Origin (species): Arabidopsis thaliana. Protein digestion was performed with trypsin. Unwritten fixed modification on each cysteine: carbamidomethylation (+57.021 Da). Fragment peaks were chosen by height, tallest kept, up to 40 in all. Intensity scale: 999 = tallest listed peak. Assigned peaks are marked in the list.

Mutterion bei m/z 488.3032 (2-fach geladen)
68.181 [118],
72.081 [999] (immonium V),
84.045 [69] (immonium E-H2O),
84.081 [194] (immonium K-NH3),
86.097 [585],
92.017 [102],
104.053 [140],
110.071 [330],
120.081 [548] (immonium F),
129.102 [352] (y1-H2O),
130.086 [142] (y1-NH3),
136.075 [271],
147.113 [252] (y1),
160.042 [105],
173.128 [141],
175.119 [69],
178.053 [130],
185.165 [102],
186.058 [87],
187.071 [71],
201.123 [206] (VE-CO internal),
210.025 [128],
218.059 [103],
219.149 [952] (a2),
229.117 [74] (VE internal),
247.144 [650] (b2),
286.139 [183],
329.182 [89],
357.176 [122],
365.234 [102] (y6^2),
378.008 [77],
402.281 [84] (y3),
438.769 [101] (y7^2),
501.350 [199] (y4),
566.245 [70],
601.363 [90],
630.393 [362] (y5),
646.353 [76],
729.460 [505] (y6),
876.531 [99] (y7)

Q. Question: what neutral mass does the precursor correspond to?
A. Computed: 974.592 Da. Method: (m/z − 1.00728) × 2.

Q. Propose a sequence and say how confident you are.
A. VFVEVVRK
Estimated probability: 0.99

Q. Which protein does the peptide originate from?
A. AIG2-like protein B (AIG2LB, Q9FIX1), residues 90 to 97 (other genes whose proteins hold it: 3).

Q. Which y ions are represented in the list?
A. y1, y3, y4, y5, y6 and y7.

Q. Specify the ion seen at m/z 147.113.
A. What appears at m/z 147.113 is y1, namely the last residue (K), charge 1+.